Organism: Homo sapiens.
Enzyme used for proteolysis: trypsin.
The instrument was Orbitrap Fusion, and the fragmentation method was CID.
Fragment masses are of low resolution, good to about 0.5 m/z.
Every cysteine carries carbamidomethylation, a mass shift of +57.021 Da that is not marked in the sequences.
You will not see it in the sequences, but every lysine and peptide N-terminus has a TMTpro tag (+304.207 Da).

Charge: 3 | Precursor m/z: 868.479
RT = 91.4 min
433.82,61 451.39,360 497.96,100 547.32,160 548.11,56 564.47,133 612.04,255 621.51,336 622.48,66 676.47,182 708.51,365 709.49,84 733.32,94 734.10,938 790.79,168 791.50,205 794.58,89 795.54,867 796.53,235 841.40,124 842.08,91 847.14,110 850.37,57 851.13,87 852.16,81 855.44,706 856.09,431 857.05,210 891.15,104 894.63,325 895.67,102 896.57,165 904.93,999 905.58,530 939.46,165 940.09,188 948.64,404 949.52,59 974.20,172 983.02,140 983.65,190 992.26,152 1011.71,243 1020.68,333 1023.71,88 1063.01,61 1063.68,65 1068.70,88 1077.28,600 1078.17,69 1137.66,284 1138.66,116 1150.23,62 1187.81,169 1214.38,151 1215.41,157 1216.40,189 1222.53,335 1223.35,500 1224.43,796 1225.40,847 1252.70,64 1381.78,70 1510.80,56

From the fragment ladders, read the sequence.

The precursor is at m/z 868.479, its charge is 3+, and its neutral mass is 2602.415 Da.

Stepping through the y ions from the C-terminus, beginning from water plus a proton (19.018):
y1 451.39: +432.37 = K(+304.21)
y2 564.47: +113.08 = L/I
y3 621.51: +57.04 = G
y4 708.51: +87.00 = S
y5 795.54: +87.03 = S
y6 894.63: +99.09 = V
y7 1023.71: +129.08 = E
y8 1137.66: +113.95 = N
y9 1252.70: +115.04 = D
y10 1381.78: +129.08 = E
y11 1510.80: +129.02 = E
Intact peptide (MH+) less the final y ion: 1092.62 = residues left unassigned

What the steps support is <1092.62>EEDNEVSSGLK; they leave the rest open. Leu and Ile weigh the same, so both are written L.

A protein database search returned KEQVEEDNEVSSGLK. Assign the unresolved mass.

Gap 1092.62 -> [TMTpro]-K[TMTpro]EQV (1092.679)
Total: 2602.427 Da calculated, 2602.415 Da from the precursor.

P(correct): 0.99
Interpreted peaks:
* 433.82 = b2++
* 451.39 = y1
* 497.96 = b3++
* 564.47 = y2
* 612.04 = b5++
* 621.51 = y3
* 622.48 = y3 13C
* 676.47 = b6++
* 708.51 = y4
* 709.49 = y4 13C
* 734.10 = b7++
* 790.79 = b8++
* 795.54 = y5
* 796.53 = y5 13C
* 855.44 = b9++
* 894.63 = y6
* 895.67 = y6 13C
* 904.93 = b10++
* 948.64 = b11++
* 983.02 = b12-H2O++
* 992.26 = b12++
* 1011.71 = b13-H2O++
* 1020.68 = b13++
* 1023.71 = y7
* 1077.28 = b14++
* 1137.66 = y8
* 1138.66 = y8 13C
* 1252.70 = y9
* 1381.78 = y10
* 1510.80 = y11